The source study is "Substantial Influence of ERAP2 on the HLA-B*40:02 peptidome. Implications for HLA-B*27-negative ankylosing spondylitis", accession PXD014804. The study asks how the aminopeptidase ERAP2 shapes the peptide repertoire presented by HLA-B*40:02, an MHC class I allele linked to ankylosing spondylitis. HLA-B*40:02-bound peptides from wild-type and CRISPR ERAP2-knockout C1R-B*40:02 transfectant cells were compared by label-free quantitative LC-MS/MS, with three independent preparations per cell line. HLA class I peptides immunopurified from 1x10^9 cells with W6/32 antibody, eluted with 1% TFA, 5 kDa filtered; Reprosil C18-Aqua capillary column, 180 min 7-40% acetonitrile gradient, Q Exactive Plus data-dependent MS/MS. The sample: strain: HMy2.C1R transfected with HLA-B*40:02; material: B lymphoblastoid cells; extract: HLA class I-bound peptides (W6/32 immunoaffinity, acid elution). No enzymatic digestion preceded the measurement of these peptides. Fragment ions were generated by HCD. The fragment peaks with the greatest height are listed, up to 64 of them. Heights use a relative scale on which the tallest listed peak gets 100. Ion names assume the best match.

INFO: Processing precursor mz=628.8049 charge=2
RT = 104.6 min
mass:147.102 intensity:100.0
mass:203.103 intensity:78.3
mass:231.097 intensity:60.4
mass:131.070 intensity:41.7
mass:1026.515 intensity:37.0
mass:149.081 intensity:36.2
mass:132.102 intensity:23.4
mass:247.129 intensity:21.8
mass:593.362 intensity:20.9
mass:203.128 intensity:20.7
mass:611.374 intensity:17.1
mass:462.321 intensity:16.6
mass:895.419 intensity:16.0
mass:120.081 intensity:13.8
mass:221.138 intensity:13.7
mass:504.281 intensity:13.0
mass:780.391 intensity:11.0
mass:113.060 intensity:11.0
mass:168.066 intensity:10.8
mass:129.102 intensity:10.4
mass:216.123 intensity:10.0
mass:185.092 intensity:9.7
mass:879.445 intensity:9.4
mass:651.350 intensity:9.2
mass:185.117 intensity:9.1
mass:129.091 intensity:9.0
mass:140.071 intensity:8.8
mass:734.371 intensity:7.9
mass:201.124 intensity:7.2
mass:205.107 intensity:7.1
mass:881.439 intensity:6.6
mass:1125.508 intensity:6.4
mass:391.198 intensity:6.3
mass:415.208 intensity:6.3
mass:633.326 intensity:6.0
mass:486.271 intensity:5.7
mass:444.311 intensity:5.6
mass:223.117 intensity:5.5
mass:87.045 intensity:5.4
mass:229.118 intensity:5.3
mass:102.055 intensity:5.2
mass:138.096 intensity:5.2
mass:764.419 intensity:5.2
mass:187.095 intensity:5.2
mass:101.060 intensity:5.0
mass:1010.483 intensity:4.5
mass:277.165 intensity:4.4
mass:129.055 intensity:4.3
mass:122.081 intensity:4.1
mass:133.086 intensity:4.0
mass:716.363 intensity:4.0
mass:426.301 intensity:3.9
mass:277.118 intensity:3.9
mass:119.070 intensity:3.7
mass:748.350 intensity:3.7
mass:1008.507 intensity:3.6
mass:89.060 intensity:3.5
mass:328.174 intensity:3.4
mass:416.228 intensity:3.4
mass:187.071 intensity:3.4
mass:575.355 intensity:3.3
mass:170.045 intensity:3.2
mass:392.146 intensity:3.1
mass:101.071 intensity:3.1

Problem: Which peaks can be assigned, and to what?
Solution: 132.102: y1 +L; 247.129: y2 +D; 764.419: y6; 879.445: y7 +D; 1026.515: y8 +F; 231.097: b2 +TE; 734.371: b6; 881.439: b7 +F; 1010.483: b8 +E; 1125.508: b9 +D; 229.118: y2-H2O; 1008.507: y8-H2O; 716.363: b6-H2O; 203.103: a2; 391.198: int(FDK); 392.146: int(EFD); 504.281: int(FDKL); 102.055: Imm-E; 120.081: Imm-F

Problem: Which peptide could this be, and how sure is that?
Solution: TEFDKLFEDL
Assignment confidence: near certain, 99%
Not ruled out: -

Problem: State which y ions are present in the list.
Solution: y1, y2, y6, y7 and y8.